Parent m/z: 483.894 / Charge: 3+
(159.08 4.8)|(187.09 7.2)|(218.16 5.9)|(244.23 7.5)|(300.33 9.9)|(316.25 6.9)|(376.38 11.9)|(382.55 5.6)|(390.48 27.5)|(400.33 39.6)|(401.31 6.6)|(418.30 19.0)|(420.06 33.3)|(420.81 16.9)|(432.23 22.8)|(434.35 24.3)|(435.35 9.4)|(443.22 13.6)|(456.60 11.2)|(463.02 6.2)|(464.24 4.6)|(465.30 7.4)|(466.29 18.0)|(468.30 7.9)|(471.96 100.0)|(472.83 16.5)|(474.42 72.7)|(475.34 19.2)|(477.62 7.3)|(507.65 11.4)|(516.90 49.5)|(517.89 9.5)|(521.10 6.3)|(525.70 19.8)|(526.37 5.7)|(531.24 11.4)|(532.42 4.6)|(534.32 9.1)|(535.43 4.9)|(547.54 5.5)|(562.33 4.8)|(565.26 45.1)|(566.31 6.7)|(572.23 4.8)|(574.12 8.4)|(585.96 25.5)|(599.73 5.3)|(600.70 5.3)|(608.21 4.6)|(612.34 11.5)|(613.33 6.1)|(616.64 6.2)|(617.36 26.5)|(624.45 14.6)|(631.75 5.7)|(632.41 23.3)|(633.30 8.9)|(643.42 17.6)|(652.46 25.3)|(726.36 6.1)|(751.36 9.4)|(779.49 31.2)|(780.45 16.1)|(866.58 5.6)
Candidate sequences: {"KDGVPDSWM[Oxidation]EAAK": "near certain, 99%"}
Molecular formula: C62H96N16O22S
Monoisotopic mass: 1448.6606 Da
Explained intensity: 35%
Bond coverage: 7 of 12
Fragment matches: 218.16 y2, 418.30 y4, 565.26 y5, 751.36 y6, 376.38 y6²⁺, 420.06 y7²⁺, 525.70 y9²⁺, 244.23 b2, 400.33 b4, 612.34 b6, 443.22 b8²⁺, 516.90 b9²⁺, 434.35 b8-H2O²⁺, 643.42 b12-H2O²⁺, 652.46 b12²⁺ or y12-H2O²⁺, 159.08 W immonium, 566.31 y5 isotope, 613.33 b6 isotope

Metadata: Species in the dataset: Bathymodiolus thermophilus and Bathymodiolus azoricus. The sample: material: gill tissue. The protease here was trypsin. Expect fragment mass errors of up to 0.5 m/z.